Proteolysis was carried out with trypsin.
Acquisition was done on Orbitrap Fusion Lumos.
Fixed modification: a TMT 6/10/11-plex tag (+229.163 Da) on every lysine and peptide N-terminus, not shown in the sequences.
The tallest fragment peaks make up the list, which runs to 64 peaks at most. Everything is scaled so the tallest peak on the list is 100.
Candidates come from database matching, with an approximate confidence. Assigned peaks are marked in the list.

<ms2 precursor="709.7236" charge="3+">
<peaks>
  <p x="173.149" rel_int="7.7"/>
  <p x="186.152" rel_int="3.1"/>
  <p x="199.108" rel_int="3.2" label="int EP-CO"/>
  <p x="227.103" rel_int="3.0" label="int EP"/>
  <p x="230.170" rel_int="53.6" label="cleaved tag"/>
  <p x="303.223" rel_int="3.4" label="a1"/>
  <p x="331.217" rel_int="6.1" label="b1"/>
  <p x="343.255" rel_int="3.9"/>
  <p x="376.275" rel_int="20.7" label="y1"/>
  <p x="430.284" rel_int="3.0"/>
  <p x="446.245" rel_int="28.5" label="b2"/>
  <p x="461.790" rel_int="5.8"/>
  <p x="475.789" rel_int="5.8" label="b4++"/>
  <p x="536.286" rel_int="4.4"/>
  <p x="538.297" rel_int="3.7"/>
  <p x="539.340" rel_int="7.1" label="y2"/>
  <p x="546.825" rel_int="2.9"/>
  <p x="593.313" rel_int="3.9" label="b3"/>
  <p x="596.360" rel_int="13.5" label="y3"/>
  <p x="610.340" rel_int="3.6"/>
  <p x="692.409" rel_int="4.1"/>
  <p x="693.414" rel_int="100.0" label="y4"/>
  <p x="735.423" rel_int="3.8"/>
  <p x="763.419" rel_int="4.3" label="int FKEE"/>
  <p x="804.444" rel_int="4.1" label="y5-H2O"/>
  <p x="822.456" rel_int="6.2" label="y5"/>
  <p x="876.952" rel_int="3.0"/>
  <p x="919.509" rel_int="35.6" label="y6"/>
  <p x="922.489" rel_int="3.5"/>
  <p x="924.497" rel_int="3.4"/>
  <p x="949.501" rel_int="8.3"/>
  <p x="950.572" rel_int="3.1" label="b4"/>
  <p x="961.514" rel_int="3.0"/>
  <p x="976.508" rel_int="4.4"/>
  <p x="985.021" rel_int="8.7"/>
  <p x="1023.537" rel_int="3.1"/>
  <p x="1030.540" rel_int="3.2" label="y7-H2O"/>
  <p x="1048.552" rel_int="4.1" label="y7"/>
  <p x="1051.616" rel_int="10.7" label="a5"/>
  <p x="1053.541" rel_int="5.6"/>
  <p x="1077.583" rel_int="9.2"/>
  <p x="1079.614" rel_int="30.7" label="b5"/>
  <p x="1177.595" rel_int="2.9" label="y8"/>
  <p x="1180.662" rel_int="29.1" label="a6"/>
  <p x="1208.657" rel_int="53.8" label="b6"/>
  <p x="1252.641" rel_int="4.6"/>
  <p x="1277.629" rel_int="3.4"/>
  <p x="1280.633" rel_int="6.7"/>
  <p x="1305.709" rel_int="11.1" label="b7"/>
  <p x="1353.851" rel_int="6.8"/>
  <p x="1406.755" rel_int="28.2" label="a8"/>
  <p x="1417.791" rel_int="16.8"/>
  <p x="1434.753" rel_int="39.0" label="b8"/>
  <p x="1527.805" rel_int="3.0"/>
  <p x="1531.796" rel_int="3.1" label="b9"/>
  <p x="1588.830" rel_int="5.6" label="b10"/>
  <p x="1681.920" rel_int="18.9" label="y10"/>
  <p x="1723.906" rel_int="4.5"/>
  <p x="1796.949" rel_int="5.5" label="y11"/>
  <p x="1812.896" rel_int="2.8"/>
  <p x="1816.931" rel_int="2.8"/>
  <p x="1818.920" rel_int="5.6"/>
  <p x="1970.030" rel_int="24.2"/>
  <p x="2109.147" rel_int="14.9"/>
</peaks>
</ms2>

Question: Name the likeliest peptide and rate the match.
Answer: TDFKEEPEPGYK, probability 0.99